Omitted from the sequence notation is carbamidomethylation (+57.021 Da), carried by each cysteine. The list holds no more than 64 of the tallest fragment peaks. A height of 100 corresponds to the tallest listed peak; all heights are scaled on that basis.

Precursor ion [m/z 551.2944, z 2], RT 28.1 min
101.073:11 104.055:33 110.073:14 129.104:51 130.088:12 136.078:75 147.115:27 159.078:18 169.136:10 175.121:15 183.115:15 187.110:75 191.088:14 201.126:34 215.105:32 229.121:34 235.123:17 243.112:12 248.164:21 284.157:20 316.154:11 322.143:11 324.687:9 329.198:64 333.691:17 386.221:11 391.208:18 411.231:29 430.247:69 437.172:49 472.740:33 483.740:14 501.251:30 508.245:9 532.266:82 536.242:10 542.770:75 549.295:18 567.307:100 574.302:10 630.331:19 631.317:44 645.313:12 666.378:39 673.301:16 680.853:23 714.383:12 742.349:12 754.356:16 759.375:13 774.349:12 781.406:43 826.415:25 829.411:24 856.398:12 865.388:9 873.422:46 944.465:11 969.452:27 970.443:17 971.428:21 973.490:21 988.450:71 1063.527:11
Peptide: KFSTQAYTR
Chance of being right: 0.35
Ion assignments: 175.121 = y1, 973.490 = y8, 826.415 = b7, 574.302 = b5-18, 542.770 = parent-17^2, 136.078 = imm(Y)

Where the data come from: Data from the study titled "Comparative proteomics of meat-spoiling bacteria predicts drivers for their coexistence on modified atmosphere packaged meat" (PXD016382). Sample details: material: bacterial cells; medium: meat simulation medium; time: exponential growth phase. The protease here was trypsin. Setup: Q Exactive HF-X, HCD.